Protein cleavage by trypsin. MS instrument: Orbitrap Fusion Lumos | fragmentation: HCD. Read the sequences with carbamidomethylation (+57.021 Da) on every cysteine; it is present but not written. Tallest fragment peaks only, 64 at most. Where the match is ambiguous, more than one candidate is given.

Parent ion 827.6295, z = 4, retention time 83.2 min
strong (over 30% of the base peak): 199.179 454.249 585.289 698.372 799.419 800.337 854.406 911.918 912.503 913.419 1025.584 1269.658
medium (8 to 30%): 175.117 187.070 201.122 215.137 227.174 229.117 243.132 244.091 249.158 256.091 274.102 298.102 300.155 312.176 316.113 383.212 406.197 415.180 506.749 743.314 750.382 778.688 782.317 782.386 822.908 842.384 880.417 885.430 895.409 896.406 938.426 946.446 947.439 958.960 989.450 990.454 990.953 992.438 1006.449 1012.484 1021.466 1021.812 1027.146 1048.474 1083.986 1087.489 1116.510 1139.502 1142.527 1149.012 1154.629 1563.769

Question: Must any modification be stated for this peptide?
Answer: Yes, namely oxidation on M20.

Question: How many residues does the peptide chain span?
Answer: Number of residues: 31.

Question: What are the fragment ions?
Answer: 175.117 [y(1)+], 187.070 [int AD], 199.179 [int LL-CO], 201.122 [int VE-CO], 215.137 [int LT], 227.174 [int LL], 229.117 [int VE], 243.132 [int EL], 244.091 [int DQ], 256.091 [int ADS-H2O], 274.102 [int ADS], 298.102 [int GEE-H2O], 300.155 [b(3)+], 312.176 [y(2)+], 316.113 [int GEE], 383.212 [y(3)+], 415.180 [int VEAD], 454.249 [y(4)+], 585.289 [y(5)+], 698.372 [y(6)+], 743.314 [b(7)+], 750.382 [y(13)-CH4SO++], 782.386 [y(13)++], 799.419 [y(7)+], 800.337 [b(8)+], 854.406 [y(15)++], 885.430 [a(9)+], 895.409 [b(9)-H2O+], 911.918 [y(16)++], 912.503 [y(8)+], 913.419 [b(9)+], 938.426 [y(17)-H2O++], 947.439 [y(17)++], 958.960 [y(18)-CH4SO++], 990.953 [y(18)++], 1012.484 [b(10)+], 1025.584 [y(9)+], 1048.474 [y(19)++], 1083.986 [y(20)++], 1139.502 [y(21)-H2O++], 1154.629 [y(10)+], 1269.658 [y(11)+]

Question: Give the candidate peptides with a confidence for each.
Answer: IADQGEEGIVEADSADGSFM[Oxidation]DELLTLMAAHR
Confidence in the match: 0.99
Other possibilities: nothing close

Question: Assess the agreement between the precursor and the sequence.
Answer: Error in ppm: -4.0 (calculated m/z 827.6328).